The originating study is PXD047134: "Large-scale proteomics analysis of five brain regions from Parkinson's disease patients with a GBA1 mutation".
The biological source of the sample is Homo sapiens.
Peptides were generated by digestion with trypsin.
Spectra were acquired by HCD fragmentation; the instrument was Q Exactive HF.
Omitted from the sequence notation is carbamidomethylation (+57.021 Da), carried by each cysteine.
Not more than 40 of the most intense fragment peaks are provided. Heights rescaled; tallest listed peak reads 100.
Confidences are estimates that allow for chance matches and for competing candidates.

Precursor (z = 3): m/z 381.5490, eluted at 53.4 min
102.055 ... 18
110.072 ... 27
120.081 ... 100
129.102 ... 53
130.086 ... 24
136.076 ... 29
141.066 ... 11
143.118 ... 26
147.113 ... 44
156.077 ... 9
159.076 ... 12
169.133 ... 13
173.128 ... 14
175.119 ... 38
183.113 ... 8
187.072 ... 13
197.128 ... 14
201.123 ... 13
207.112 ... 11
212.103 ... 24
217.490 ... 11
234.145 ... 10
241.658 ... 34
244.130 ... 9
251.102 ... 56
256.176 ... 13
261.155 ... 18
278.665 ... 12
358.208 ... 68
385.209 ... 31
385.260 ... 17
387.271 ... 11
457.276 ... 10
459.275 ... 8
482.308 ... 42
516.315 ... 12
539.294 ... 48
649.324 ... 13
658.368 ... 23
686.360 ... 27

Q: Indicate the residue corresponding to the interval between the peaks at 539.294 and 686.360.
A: The residue matching the gap of 147.066 is phenylalanine (F), residue mass 147.068.

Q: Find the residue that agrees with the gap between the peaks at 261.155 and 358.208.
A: The two peaks differ by 97.053; this matches proline (P), residue mass 97.053.

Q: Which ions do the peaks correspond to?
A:
b2-NH3^2: 120.081
y3: 358.208
y1-H2O: 129.102
b5: 539.294
y1: 147.113
b6: 686.360
y1-NH3: 130.086
a6: 658.368
y2: 261.155
imm E: 102.055
b2: 256.176
y4: 457.276
y2-NH3: 244.130

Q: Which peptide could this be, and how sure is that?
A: RVEPGFVPNK - secure, 99%

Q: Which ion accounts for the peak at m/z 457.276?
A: The peak at m/z 457.276 comes from y4, that is, the last 4 residues (VPNK), charge 1+.

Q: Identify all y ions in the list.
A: y1, y2, y3 and y4.

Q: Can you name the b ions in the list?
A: b2, b5 and b6.

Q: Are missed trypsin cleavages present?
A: Yes; the enzyme missed 1, after R1.